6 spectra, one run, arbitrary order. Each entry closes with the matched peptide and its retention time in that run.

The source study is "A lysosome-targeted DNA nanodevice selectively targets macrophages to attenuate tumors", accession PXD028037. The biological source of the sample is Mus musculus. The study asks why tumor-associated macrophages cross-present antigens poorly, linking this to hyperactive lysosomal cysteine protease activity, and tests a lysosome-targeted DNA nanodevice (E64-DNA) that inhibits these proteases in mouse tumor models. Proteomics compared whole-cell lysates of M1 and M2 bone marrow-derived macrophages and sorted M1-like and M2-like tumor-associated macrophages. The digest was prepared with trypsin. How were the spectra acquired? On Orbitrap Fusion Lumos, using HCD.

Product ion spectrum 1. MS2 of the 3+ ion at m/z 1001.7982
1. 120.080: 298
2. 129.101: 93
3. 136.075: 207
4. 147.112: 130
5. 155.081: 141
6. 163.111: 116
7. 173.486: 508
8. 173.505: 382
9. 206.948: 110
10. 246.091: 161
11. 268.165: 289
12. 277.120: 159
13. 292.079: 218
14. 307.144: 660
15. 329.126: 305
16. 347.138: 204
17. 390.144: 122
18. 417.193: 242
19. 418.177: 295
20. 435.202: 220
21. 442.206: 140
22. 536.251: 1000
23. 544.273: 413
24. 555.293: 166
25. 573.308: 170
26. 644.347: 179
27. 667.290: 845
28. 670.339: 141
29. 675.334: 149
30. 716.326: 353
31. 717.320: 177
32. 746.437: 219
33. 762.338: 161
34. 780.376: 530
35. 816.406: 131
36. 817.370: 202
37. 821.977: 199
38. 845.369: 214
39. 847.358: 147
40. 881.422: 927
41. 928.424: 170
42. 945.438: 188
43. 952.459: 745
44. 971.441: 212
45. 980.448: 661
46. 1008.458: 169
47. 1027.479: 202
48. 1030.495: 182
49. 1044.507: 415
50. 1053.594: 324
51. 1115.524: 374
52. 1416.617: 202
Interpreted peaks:
immonium F	120.080
y1-H2O	129.101
immonium Y	136.075
y1	147.112
int. PG	155.081
b2	246.091
int. PGL	268.165
int. FE	277.120
y2	307.144
b3-H2O	329.126
b3	347.138
int. TQC(cam)	390.144
y3-H2O	417.193
y3-NH3	418.177
y3	435.202
y4	536.251
b5-H2O	555.293
b5	573.308
b6	644.347
y5	667.290
y6	780.376
y7	881.422
b9	945.438
y8	952.459
y17-H2O++	971.441
y17++	980.448
b10-NH3	1027.479
b10	1044.507
y9	1115.524
y12	1416.617
Best hit: MNTLLAN(deam)GEVPGLFEGDEYATLMTQC(cam)K
P(correct): 95%
Alternatives: none found
tR = 172.8 min

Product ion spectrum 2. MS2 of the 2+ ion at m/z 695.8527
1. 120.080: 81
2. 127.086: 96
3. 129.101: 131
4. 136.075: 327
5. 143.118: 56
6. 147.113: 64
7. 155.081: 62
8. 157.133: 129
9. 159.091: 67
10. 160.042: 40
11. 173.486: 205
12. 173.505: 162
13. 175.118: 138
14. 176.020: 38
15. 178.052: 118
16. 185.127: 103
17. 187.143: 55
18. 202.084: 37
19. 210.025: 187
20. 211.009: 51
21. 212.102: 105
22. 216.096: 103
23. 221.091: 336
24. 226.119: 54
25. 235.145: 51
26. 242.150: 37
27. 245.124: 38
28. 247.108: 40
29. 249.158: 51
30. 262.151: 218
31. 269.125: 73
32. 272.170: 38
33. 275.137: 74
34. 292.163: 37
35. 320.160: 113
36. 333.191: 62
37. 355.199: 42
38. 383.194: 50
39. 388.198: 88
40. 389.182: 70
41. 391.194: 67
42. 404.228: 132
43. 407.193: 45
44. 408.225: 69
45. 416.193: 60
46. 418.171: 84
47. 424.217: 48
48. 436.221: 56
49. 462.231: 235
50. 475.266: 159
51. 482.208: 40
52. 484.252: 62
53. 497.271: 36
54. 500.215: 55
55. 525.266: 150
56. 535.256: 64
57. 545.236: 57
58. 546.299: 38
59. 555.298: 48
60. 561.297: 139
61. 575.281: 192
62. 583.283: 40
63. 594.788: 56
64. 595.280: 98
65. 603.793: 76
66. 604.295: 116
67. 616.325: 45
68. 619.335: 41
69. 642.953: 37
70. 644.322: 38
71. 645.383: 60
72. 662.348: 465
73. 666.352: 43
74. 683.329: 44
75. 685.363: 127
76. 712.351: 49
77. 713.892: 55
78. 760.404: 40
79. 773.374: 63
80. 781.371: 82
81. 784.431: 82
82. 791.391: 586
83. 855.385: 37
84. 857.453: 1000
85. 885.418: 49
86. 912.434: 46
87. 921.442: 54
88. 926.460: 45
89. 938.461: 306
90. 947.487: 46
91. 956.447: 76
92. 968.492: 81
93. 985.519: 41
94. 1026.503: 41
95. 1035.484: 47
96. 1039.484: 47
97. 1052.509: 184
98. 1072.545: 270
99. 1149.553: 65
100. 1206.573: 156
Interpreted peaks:
immonium F	120.080
a2	157.133
y1	175.118
b2	185.127
int. AGP	226.119
b3	242.150
y2-NH3	245.124
y2	262.151
int. GPN	269.125
y3	391.194
int. GPNF	416.193
b5-NH3	436.221
y4	462.231
y5	561.297
y10++	575.281
b6-NH3	583.283
y11-H2O++	594.788
y11-NH3++	595.280
y11++	603.793
y6	662.348
y7-H2O	773.374
y7	791.391
y8-NH3	921.442
y8	938.461
y9-NH3	1035.484
y9	1052.509
y10	1149.553
y11	1206.573
Best hit: LAGPNFETVAESR
P(correct): 99%
Alternatives: none found
tR = 92.5 min

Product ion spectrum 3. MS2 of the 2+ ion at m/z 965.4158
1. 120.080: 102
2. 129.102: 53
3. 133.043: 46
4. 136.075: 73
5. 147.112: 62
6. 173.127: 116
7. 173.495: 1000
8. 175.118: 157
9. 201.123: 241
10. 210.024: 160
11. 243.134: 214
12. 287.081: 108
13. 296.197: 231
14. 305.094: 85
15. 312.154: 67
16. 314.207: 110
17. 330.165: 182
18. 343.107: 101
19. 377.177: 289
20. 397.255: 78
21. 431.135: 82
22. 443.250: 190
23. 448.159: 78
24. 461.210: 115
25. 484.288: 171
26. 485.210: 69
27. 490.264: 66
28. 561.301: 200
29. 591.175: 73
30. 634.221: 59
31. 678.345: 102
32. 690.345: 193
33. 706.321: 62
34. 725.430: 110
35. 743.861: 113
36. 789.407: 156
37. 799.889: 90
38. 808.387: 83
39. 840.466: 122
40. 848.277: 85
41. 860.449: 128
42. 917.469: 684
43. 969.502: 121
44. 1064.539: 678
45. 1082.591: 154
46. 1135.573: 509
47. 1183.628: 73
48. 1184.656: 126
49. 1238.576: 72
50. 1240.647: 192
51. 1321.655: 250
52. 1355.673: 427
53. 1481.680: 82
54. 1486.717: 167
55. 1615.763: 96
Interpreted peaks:
immonium F	120.080
immonium C(cam)	133.043
int. IS-CO	173.127
y1	175.118
int. IS	201.123
b3-H2O	287.081
b3	305.094
y3	377.177
b5-H2O	431.135
y4	490.264
y5	561.301
b6-H2O	591.175
y6	690.345
y7	789.407
b8-H2O	848.277
y8	860.449
y9	917.469
y10	1064.539
y11	1135.573
y12	1321.655
y13	1481.680
Best hit: GSC(cam)GSC(cam)WAFGAVEAISDR
P(correct): 99%
Alternatives: none found
tR = 141.0 min

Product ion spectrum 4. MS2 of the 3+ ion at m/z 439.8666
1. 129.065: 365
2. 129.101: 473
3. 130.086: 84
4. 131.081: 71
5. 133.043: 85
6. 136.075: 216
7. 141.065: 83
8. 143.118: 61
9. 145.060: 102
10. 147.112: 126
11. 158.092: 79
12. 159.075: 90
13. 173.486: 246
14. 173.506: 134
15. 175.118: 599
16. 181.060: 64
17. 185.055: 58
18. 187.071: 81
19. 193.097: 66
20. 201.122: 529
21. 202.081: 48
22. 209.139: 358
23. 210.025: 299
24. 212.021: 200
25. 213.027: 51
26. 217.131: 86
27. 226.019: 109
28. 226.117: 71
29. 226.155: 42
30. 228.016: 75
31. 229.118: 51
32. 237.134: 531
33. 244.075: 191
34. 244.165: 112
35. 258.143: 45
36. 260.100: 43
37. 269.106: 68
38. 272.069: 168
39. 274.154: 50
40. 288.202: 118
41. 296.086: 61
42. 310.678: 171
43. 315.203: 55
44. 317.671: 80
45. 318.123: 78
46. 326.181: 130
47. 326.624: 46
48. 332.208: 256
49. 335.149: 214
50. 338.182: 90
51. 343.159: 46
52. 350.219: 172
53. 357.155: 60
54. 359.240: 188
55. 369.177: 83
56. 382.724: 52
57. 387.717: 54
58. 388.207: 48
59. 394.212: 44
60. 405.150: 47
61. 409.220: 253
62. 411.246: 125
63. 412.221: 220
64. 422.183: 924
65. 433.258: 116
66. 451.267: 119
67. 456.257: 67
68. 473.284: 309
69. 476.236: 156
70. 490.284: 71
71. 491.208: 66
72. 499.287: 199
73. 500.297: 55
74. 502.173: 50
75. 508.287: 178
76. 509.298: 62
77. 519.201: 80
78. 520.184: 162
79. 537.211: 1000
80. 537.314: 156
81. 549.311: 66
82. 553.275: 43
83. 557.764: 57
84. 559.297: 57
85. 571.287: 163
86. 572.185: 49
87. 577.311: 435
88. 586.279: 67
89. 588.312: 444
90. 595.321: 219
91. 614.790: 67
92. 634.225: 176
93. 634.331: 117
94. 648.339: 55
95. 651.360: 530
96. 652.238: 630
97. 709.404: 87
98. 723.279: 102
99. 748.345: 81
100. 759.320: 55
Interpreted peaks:
int. TG-CO	131.081
immonium C(cam)	133.043
int. TG-H2O	141.065
int. GS	145.060
y1-NH3	158.092
int. TG	159.075
y1	175.118
int. AD	187.071
a2	209.139
b4-H2O++	217.131
b2	237.134
y4-H2O++	260.100
y4++	269.106
y2-NH3	318.123
y5++	326.624
b3-H2O	332.208
y2	335.149
b3	350.219
y3-NH3	405.150
y3	422.183
b4-H2O	433.258
b4	451.267
b5-H2O	490.284
b5	508.287
y4-H2O	519.201
y4-NH3	520.184
y4	537.211
b6-H2O	577.311
b6	595.321
y5-H2O	634.225
b7-H2O	648.339
y5	652.238
y6	723.279
Best hit: HVLTGSADN(deam)SC(cam)R
P(correct): 99%
Alternatives: none found
tR = 20.9 min

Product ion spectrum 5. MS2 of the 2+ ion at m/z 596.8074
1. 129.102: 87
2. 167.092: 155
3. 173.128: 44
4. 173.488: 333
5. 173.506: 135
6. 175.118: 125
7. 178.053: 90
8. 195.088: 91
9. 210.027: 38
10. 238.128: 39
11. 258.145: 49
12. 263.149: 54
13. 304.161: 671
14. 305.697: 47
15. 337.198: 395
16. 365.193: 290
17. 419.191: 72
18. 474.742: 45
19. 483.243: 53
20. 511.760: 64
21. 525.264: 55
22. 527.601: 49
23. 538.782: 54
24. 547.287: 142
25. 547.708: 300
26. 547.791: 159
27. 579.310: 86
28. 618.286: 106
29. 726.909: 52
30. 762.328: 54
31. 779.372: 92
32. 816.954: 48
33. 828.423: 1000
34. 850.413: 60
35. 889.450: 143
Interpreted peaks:
int. GH-CO	167.092
y1	175.118
int. GH	195.088
y2	304.161
a4	337.198
b4	365.193
y3	419.191
y8++	483.243
y9++	511.760
int. PLAQN(deam)	525.264
y5	618.286
y7	828.423
b9	889.450
Best hit: VAGHPLAQN(deam)ER
P(correct): 99%
Alternatives: none found
tR = 22.1 min

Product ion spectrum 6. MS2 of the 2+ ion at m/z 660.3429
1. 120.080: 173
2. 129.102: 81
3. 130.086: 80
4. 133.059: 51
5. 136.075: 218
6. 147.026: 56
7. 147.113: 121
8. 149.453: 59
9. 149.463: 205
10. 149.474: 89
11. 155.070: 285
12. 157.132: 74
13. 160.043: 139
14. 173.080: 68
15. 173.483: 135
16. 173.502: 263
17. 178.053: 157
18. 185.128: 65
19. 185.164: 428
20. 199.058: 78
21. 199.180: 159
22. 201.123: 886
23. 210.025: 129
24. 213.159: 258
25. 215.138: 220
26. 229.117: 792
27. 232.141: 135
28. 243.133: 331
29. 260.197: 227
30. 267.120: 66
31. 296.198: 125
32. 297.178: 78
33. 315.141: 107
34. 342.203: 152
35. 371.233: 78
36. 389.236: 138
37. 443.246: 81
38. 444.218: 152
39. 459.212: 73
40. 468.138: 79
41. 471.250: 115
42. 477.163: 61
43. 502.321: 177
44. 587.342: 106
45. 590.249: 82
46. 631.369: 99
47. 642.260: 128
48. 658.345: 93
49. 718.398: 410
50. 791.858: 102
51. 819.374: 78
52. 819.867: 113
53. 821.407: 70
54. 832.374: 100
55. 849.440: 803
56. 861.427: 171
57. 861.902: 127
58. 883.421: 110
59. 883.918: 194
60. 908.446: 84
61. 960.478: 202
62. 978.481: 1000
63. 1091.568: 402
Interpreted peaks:
y1-H2O	129.102
y1-NH3	130.086
y1	147.113
a2	201.123
int. IE-CO	215.138
b2	229.117
int. IE	243.133
y2	260.197
b3	342.203
y3-H2O	371.233
y3	389.236
int. SELE	459.212
b4	471.250
int. EMSE	477.163
y4	502.321
y5	631.369
y6	718.398
y7	849.440
y8-H2O	960.478
y8	978.481
y9	1091.568
Best hit: N(deam)LIEMSELEIK
P(correct): 98%
Alternatives: none found
tR = 158.2 min